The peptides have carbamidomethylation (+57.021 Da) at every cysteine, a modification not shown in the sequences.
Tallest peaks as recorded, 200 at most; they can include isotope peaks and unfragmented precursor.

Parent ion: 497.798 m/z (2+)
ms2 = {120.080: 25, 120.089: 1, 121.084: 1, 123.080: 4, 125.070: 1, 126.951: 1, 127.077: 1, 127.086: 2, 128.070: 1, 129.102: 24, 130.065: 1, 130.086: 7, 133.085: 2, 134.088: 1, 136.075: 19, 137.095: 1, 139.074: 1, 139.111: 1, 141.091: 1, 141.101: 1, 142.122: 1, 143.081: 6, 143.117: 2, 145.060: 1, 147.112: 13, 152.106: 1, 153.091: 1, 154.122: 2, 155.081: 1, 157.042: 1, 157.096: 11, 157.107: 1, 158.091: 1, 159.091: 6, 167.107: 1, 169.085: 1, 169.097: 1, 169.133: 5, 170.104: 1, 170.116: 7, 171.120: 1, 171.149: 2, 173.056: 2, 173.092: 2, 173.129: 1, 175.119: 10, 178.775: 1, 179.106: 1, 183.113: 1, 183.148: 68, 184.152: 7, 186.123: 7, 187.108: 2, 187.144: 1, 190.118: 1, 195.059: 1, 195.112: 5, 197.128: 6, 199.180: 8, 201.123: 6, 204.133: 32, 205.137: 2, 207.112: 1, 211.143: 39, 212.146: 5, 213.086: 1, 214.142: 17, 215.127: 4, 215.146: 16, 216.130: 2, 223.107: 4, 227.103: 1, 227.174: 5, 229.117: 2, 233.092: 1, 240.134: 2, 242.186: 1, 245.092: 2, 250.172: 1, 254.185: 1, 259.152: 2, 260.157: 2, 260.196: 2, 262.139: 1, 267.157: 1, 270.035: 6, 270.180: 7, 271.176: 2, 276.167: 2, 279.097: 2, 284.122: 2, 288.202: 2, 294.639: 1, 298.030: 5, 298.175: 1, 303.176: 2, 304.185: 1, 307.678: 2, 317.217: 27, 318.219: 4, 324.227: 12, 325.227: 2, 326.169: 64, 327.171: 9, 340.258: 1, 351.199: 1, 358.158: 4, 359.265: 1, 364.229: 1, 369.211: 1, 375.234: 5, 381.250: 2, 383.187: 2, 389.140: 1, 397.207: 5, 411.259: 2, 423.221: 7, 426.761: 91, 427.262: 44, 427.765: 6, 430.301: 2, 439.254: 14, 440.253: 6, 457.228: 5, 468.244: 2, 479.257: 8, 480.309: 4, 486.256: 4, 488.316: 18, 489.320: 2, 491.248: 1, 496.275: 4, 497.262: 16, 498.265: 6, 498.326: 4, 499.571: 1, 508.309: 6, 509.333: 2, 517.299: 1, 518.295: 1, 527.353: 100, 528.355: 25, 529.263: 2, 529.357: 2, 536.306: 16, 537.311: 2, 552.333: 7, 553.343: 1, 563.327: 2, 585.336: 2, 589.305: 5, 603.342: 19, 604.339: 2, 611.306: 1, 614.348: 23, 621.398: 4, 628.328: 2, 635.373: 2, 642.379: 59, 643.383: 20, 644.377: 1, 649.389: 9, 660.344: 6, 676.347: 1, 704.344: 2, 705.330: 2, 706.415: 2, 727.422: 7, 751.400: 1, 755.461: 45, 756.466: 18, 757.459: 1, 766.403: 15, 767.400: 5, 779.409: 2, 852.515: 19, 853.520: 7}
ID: [+43.0058]-VPLDPLIGK (0.99)
Mods: carbamylation on the N-terminus; Theoretical neutral mass: 993.5859 Da; Explained intensity: 54%; Stretches of unproven order: none
Labelled peaks:
- y1-H2O, 129.102
- y1-NH3, 130.086
- b1, 143.081
- y1, 147.112
- y2-H2O, 186.123
- y2-NH3, 187.108
- y2, 204.133
- y2 M+1, 205.137
- b2, 240.134
- y3, 317.217
- y3 M+1, 318.219
- PLI internal, 324.227
- PLI internal M+1, 325.227
- PLD internal, 326.169
- PLD internal M+1, 327.171
- PLIG internal, 381.250
- PLDP internal, 423.221
- y8^2+, 426.761
- y8^2+ M+1, 427.262
- y8^2+ M+2, 427.765
- y4, 430.301
- LDPL internal, 439.254
- LDPL internal M+1, 440.253
- b4, 468.244
- y5, 527.353
- y5 M+1, 528.355
- y5 M+2, 529.357
- PLDPL internal, 536.306
- PLDPL internal M+1, 537.311
- y6, 642.379
- y6 M+1, 643.383
- PLDPLI internal, 649.389
- y7, 755.461
- y7 M+1, 756.466
- y8, 852.515
- y8 M+1, 853.520

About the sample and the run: Derived from Homo sapiens. Proteins were digested with trypsin. Peptides were fragmented with HCD.